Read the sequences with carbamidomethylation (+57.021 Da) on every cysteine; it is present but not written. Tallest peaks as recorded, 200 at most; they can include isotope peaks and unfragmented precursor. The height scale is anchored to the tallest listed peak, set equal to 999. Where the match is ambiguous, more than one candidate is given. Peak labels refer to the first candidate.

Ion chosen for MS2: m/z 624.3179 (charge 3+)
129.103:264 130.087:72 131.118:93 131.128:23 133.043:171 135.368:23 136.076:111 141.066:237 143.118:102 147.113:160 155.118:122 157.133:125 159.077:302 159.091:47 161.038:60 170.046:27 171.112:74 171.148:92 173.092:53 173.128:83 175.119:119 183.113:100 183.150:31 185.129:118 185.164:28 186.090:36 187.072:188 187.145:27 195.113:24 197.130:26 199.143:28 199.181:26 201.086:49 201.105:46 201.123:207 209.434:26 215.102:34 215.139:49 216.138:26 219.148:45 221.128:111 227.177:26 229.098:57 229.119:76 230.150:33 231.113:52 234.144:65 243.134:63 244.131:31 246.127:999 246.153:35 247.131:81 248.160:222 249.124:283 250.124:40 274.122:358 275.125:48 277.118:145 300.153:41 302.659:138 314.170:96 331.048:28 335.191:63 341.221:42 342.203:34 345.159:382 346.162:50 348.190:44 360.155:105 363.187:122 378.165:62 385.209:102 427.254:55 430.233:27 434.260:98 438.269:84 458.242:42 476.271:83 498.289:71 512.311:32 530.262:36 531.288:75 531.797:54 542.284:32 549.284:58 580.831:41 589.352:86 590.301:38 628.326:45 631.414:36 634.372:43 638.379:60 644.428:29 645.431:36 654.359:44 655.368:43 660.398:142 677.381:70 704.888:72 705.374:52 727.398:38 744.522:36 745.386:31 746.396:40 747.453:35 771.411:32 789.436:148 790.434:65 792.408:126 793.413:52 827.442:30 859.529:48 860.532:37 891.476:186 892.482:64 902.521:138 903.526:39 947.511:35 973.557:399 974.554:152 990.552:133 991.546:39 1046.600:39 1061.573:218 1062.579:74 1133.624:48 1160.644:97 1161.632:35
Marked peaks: [(129.10, "y1-H2O"), (130.09, "y1-NH3"), (147.11, "y1"), (159.08, "a2"), (187.07, "b2"), (230.15, "y2-H2O"), (248.16, "y2"), (314.17, "VVD internal"), (335.19, "y3"), (348.19, "TFV internal"), (360.16, "FET-H2O internal"), (378.17, "FET internal"), (385.21, "AVVD internal"), (434.26, "y4"), (531.29, "y10^2+"), (549.28, "y5"), (580.83, "y11^2+"), (654.36, "y12^2+"), (677.38, "y6"), (704.89, "y13^2+"), (792.41, "y7"), (793.41, "y7 isotope"), (891.48, "y8"), (892.48, "y8 isotope"), (990.55, "y9"), (1061.57, "y10"), (1062.58, "y10 isotope"), (1160.64, "y11")]
Leading candidate: GEFETFVAVVDKDVSTK
How sure: 99%
Alternatives: n/a
Modifications: none; Backbone bonds with an ion: 14 of 16; From protein: Dipeptidyl peptidase 3 (EmuJ_001028100, A0A068YK72); Organism: Echinococcus multilocularis; Observed mass: 1869.932 Da; Stretches of unproven order: G1-E2, F3-E4

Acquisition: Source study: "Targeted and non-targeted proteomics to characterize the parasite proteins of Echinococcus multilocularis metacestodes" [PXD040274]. organism=Echinococcus multilocularis. Recorded for this sample: material: metacestode vesicle tissue; method: nanoLC C18, Q Exactive, data-dependent label-free. Digest: trypsin. Which fragmentation method? HCD.